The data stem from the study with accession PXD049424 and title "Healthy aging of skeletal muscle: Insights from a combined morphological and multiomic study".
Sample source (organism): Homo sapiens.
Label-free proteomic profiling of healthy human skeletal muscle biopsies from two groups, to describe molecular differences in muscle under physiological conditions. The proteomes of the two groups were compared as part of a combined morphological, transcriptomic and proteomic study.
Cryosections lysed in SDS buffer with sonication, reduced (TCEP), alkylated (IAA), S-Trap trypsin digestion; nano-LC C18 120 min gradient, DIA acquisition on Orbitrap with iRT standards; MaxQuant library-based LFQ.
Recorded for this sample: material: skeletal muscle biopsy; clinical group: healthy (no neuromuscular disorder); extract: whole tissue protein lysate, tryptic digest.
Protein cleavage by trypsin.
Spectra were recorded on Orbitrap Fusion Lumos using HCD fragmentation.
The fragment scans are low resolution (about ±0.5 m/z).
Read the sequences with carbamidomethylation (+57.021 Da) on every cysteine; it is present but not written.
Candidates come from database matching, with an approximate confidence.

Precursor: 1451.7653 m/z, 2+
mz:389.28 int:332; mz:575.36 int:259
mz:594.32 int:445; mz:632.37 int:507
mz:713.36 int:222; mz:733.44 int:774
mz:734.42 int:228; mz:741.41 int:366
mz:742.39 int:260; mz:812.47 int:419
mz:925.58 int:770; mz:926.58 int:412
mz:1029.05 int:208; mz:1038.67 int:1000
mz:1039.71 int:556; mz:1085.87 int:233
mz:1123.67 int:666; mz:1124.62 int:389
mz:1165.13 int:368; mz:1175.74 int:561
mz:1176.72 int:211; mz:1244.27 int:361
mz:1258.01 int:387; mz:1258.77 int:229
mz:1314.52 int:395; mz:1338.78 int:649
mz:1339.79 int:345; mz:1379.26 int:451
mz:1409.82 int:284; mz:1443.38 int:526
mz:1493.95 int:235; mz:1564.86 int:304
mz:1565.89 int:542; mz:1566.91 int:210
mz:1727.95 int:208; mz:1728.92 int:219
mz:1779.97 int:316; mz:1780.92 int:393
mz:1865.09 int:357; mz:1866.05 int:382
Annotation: {"y3 +LEK": 389.28, "y4 +W": 575.36, "y5 +G": 632.37, "y6 +T": 733.44, "y9 +YNI": 1123.67, "y13": 1493.95, "y14 +A": 1564.86, "y15 +Y": 1727.95, "y16 +H": 1865.09, "b6": 594.32, "b7 +F": 741.41, "b8 +A": 812.47, "b9 +L": 925.58, "b10 +I": 1038.67, "b11 +H": 1175.74, "b12 +Y": 1338.78, "b13 +A": 1409.82, "b15 +GV": 1565.89, "b17 +VD": 1779.97, "b19++ +YN": 1029.05, "b20++ +I": 1085.87, "a7": 713.36, "y6 iso1": 734.42, "b9 iso1": 926.58, "b10 iso1": 1039.71, "y9 iso1": 1124.62, "b11 iso1": 1176.72, "b12 iso1": 1339.79, "b15 iso1": 1566.91, "y15 iso1": 1728.92, "b17 iso1": 1780.92, "y16 iso1": 1866.05}
Possible peptides:
#1 GKAEAHFALIHYAGVVDYNITGWLEK 90%
Elemental formula: C136H200N34O37; Monoisotopic mass: 2901.4814 Da; Mass error: +11.9 ppm; Backbone bonds with an ion: 15 of 25; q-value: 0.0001; Protein match: Myosin-2 (MYH2, Q9UKX2)